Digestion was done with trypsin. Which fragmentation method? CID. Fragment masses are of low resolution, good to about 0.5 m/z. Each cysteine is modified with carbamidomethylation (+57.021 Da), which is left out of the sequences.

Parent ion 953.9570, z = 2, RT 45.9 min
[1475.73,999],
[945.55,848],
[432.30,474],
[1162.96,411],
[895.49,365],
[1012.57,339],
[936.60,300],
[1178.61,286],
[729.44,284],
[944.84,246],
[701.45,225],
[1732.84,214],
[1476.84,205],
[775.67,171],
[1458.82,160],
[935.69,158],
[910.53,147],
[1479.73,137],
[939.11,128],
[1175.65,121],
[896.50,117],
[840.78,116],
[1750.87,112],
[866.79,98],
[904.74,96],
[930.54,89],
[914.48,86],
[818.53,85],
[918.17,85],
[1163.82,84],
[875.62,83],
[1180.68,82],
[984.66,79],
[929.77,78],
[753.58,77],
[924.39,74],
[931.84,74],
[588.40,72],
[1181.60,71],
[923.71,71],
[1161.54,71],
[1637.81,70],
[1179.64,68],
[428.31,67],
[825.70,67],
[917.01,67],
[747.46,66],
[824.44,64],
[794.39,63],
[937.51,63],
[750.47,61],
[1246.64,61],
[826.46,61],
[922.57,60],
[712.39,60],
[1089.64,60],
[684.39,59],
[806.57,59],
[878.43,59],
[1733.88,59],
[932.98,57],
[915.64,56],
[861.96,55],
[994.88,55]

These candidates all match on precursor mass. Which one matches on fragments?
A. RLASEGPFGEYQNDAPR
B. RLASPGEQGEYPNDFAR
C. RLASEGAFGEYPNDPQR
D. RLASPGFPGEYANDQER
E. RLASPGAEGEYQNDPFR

Best fit: D
The b and y ions that match come to 9 for A, 8 for B, 8 for C, 17 for D and 8 for E.

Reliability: 99%
Identified fragments:
1475.73,b14
432.30,y3
895.49,y7
1012.57,b10
1178.61,y10
729.44,b7
944.84,parent-H2O 2+
701.45,a7
1732.84,b16
1476.84,b14 isotope
1458.82,b14-NH3
1479.73,y13
1175.65,b11
896.50,y7 isotope
1750.87,y16
984.66,a10
588.40,b11 2+
1161.54,y10-NH3
1637.81,y15
1179.64,y10 isotope
428.31,b4
1246.64,b12
712.39,b7-NH3
878.43,y7-NH3